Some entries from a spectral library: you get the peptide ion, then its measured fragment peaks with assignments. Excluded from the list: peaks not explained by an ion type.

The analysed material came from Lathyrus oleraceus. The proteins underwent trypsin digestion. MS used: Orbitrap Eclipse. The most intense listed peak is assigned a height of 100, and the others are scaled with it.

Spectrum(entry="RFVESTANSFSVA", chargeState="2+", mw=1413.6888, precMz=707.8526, ms2={120.080: (78, "Imm-F"), 159.112: (39, "int. SV-28"), 186.087: (10, "int. AN"), 187.107: (20, "int. SV"), 189.123: (22, "y2"), 202.082: (8, "int. NS"), 207.112: (12, "int. SF-28"), 217.097: (11, "int. SF-18"), 235.108: (10, "int. SF"), 276.157: (4, "y3"), 304.129: (32, "int. SFS-18"), 322.140: (5, "int. SFS"), 349.152: (4, "int. NSF"), 351.683: (5, "b6-18^2+"), 375.251: (4, "a3"), 387.201: (13, "b7-18^2+"), 396.207: (5, "b7^2+"), 403.247: (12, "b3"), 444.220: (6, "b8-18^2+"), 453.228: (9, "b8^2+"), 487.739: (48, "b9-18^2+"), 488.229: (7, "b9-17^2+"), 496.744: (52, "b9^2+"), 532.288: (24, "b4"), 601.310: (4, "b5-18"), 604.788: (11, "b11-18^2+"), 605.281: (6, "b11-17^2+"), 613.794: (8, "b11^2+"), 619.321: (17, "b5"), 692.376: (5, "a6"), 702.357: (14, "b6-18"), 720.368: (32, "b6"), 763.411: (15, "a7"), 773.389: (6, "b7-18"), 791.405: (77, "b7"), 905.448: (80, "b8"), 964.485: (19, "a9"), 974.470: (52, "b9-18"), 975.460: (5, "b9-17"), 992.479: (76, "b9"), 1111.554: (32, "a10"), 1139.545: (29, "b10"), 1198.581: (17, "a11"), 1208.569: (100, "b11-18"), 1226.580: (40, "b11")})
ID confidence: firm

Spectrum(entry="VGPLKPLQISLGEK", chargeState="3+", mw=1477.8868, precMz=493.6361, ms2={127.086: (12, "int. GP-28"), 129.102: (48, "a2"), 130.086: (5, "y1-17"), 147.113: (7, "y1"), 155.081: (10, "int. GP"), 157.097: (8, "b2"), 173.129: (3, "int. IS-28"), 183.149: (16, "int. PL-28"), 187.072: (1, "int. GE"), 201.123: (2, "int. IS"), 211.144: (8, "int. PL"), 242.187: (7, "int. LK"), 254.150: (2, "b3"), 258.145: (4, "y2-18"), 268.166: (10, "int. GPL"), 276.156: (2, "y2"), 333.177: (16, "y3"), 339.204: (7, "int. PLQ"), 339.239: (9, "a4"), 367.234: (2, "b4"), 378.717: (3, "y7-18^2+"), 387.188: (2, "int. SLGE"), 396.261: (4, "int. GPLK"), 441.607: (34, "y12^3+"), 446.261: (12, "y4"), 452.289: (3, "int. PLQI"), 467.299: (2, "int. KPLQ"), 484.276: (2, "y9-17^2+"), 515.277: (2, "y5-18"), 516.262: (2, "y5-17"), 533.293: (40, "y5"), 539.320: (3, "int. PLQIS"), 547.832: (2, "y10-18^2+"), 548.325: (5, "y10-17^2+"), 556.838: (23, "y10^2+"), 613.379: (5, "y11^2+"), 628.362: (2, "y6-18"), 646.378: (31, "y6"), 652.404: (2, "int. PLQISL"), 661.906: (13, "y12^2+"), 677.436: (5, "int. PLKPLQ"), 681.414: (2, "y13-18^2+"), 681.904: (2, "y13-17^2+"), 690.416: (48, "y13^2+"), 705.459: (4, "b7"), 756.424: (1, "y7-18"), 757.409: (6, "y7-17"), 774.436: (9, "y7"), 833.523: (6, "b8"), 887.518: (5, "y8"), 966.559: (4, "y9-18"), 967.545: (6, "y9-17"), 984.570: (100, "y9"), 1112.665: (8, "y10"), 1225.744: (2, "y11")})
ID confidence: firm